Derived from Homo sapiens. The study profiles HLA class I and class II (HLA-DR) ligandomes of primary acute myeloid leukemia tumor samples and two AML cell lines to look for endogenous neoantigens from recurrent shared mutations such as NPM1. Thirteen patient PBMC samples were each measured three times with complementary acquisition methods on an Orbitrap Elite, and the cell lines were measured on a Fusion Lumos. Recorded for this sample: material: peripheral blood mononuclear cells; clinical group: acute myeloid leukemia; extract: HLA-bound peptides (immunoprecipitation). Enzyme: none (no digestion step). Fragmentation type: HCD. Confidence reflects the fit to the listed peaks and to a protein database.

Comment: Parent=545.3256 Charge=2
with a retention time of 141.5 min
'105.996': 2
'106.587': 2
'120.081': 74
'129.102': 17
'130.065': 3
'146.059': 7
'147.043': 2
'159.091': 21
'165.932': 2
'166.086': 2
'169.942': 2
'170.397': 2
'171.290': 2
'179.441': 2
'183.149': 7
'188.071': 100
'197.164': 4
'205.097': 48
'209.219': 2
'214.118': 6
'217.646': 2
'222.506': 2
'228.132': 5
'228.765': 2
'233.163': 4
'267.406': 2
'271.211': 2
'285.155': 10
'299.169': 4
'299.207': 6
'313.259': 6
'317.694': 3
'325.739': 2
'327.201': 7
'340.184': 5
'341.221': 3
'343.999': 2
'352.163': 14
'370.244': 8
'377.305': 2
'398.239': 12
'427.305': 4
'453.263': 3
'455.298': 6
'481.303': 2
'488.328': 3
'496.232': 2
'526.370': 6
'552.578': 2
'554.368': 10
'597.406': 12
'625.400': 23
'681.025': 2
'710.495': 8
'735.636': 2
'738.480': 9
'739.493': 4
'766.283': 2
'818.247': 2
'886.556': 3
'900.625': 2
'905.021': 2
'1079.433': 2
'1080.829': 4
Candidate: KVLGGVALFW
Probability: 0.99
Mods: none
Molecular formula: C55H84N12O11
Monoisotopic mass: 1088.6383 Da
Mass error: -1.5 ppm
Share of listed intensity explained: 50%
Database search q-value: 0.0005
Source protein: Small integral membrane protein 1 (SMIM1, B2RUZ4)
Position in protein: 52-61
Organism: Homo sapiens
Neutral mass: 1088.637 Da
Order not shown by the fragments: K1-G5
Peak identities: 205.10 y1 | 352.16 y2 | 455.30 b5 | 554.37 b6 | 625.40 b7 | 738.48 b8 | 313.26 a3 | 526.37 a6 | 597.41 a7 | 710.50 a8 | 214.12 internal GGV | 228.13 internal LGG | 285.16 internal GGVA | 327.20 internal VLGG | 120.08 F immonium | 159.09 W immonium